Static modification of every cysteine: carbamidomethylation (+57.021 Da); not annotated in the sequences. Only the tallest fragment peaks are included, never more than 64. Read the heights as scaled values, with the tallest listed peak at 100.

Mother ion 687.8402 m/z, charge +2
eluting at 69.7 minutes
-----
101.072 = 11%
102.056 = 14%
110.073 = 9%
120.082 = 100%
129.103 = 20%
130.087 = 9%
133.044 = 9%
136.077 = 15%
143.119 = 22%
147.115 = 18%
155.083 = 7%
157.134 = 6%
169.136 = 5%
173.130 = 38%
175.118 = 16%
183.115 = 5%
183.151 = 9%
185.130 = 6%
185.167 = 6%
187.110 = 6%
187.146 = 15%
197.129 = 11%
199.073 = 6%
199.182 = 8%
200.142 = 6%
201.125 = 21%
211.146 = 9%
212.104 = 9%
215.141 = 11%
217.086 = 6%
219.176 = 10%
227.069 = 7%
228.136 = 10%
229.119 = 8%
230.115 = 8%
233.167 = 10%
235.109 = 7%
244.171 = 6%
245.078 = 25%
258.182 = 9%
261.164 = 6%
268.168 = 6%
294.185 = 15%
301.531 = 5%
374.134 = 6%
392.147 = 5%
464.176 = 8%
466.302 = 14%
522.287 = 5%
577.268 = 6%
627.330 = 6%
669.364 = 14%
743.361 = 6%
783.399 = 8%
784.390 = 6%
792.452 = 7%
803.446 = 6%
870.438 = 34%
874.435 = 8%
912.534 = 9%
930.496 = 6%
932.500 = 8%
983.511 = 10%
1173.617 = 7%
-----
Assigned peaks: [(120.082, "Imm-F"), (870.438, "y7"), (245.078, "b2"), (129.103, "y1-H2O"), (147.115, "y1"), (294.185, "y2"), (669.364, "y5"), (102.056, "a1"), (983.511, "y8"), (130.087, "y1-NH3"), (783.399, "y6"), (464.176, "internal SNFD"), (227.069, "b2-H2O"), (374.134, "b3-H2O"), (522.287, "y4"), (392.147, "b3")]
Match: EDFLSNFDIFK
Confidence: secure
Could also be: none found
Molecular formula: C65H91N13O20 | Calculated monoisotopic mass: 1373.6503 Da | Backbone bonds with an ion: 8 of 10 | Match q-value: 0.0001 | Order taken from the database: E1-D2, D8-I9

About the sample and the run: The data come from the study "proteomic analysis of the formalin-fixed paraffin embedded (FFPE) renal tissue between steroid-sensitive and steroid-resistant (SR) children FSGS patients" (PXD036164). organism=Homo sapiens. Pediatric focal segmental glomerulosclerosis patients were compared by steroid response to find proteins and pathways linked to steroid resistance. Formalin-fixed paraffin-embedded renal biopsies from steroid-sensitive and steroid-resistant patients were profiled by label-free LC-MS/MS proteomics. The sample: material: kidney biopsy, formalin-fixed paraffin-embedded; clinical group: focal segmental glomerulosclerosis (children). For digestion, trypsin was used. Fragmentation by HCD; spectra measured on Q Exactive HF.